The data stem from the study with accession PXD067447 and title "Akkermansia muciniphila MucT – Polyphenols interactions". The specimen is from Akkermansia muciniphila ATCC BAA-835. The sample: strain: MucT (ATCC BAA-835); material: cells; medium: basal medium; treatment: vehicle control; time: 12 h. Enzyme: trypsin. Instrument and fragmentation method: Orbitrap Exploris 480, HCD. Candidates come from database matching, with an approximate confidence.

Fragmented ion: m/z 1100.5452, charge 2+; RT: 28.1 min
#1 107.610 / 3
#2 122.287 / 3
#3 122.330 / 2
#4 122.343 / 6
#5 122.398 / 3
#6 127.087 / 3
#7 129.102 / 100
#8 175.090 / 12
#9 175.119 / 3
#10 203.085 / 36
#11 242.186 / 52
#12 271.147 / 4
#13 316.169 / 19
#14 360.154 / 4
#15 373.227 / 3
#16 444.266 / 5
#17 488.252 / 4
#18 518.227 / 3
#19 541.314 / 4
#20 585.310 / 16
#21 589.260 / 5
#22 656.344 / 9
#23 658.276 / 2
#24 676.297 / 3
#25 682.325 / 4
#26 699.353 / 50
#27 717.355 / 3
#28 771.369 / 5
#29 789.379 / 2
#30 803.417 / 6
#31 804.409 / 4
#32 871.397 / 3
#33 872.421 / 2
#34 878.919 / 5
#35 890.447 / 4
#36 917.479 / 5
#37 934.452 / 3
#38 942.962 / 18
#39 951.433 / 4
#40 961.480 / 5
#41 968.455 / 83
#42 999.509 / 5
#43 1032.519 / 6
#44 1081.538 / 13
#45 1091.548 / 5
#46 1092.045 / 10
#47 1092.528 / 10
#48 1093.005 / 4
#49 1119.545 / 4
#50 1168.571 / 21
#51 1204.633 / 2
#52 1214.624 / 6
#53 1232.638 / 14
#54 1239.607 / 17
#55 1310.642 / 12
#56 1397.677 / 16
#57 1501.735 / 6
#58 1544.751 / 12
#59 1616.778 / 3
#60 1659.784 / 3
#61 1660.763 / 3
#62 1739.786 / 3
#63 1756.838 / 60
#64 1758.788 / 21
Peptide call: AMLKPDFSAASLPGDNPGANAR
Probability: 99%
Lower-ranked matches: none found
PTMs: none
Molecular formula: C94H150N28O31S
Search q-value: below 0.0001
Labelled peaks:
175.119,y1
488.252,y5
585.310,y6
699.353,y7
871.397,y9
968.455,y10
1081.538,y11
1168.571,y12
1239.607,y13
1310.642,y14
1397.677,y15
1544.751,y16
1659.784,y17
1756.838,y18
878.919,y18++
942.962,y19++
999.509,y20++
203.085,b2
316.169,b3
444.266,b4
541.314,b5
656.344,b6
803.417,b7
890.447,b8
961.480,b9
1032.519,b10
1119.545,b11
1232.638,b12
1501.735,b15
682.325,y7-NH3
951.433,y10-NH3
1739.786,y18-NH3
934.452,y19-NH3++
1214.624,b12-H2O
175.090,a2
1204.633,a12
1091.548,precursor-H2O++
242.186,internal LK
360.154,internal PDF
373.227,internal MLK
518.227,internal PDFSA
589.260,internal PDFSAA
1092.045,precursor-H2O++ iso1